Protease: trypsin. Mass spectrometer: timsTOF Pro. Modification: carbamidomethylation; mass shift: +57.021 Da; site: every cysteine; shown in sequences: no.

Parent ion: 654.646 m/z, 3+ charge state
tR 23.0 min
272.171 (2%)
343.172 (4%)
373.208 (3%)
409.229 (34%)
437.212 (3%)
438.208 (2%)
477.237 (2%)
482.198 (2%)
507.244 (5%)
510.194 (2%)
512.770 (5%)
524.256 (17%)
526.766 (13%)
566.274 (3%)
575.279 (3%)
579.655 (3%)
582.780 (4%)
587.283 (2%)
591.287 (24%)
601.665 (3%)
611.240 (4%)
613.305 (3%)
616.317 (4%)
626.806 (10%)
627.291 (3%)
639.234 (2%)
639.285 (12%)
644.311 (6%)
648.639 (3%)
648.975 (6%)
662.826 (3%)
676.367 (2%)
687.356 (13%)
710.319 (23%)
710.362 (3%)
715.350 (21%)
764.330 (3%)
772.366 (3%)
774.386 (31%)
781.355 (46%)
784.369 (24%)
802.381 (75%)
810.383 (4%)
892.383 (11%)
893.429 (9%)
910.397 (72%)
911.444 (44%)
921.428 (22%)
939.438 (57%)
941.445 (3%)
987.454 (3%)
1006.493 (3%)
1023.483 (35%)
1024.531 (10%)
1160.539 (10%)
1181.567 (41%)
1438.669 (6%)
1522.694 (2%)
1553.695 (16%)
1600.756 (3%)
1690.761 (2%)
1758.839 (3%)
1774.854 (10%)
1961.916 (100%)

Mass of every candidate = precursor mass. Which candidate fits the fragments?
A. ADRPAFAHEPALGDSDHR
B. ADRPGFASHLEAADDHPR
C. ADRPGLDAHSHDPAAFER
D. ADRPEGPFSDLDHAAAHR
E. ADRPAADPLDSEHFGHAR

Candidate B: ADRPGFASHLEAADDHPR.

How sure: near certain
Peaks accounted for: y2 272.171, b3 343.172, y3 409.229, y4 524.256, b10++ 526.766, b11-NH3++ 582.780, b11++ 591.287, a6 616.317, b12++ 626.806, b6-NH3 627.291, y5 639.285, b6 644.311, prec-H2O+++ 648.639, prec-NH3+++ 648.975, a7 687.356, y6 710.319, b7 715.350, y7-NH3 764.330, a8 774.386, y7 781.355, b8-H2O 784.369, b8 802.381, y15++ 810.383, y8-H2O 892.383, y8 910.397, a9 911.444, b9-H2O 921.428, b9 939.438, y9 1023.483, y10 1160.539, b11 1181.567, b14 1438.669, y14 1522.694, b15 1553.695, b16 1690.761, y16-NH3 1758.839, prec 1961.916